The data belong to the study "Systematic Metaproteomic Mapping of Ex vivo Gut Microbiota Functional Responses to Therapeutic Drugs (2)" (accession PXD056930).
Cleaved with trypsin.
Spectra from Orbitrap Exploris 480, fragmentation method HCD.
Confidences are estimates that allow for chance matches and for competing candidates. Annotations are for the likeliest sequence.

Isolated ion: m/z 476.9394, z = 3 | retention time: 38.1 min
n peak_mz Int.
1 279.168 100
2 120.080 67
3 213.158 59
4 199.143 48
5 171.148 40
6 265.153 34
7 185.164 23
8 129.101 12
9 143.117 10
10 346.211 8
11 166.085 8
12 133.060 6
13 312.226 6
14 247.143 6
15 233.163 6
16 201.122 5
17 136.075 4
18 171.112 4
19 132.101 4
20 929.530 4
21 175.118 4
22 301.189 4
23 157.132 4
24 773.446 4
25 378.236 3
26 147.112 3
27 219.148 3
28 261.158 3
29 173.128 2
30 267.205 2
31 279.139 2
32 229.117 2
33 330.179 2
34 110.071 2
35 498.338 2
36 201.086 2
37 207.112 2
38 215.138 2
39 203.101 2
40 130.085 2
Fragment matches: {"a2": 143.117, "b2": 171.112, "y1": 175.118, "y4-NH3": 498.338, "y6": 773.446, "y8": 929.530}
Likeliest peptide: GLVTEGVEEVIKR (confidence 0.90)
Intensity explained: 6%; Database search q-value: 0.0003; Order taken from the database: G1-L2, V3-E5, G6-V7, E8-K12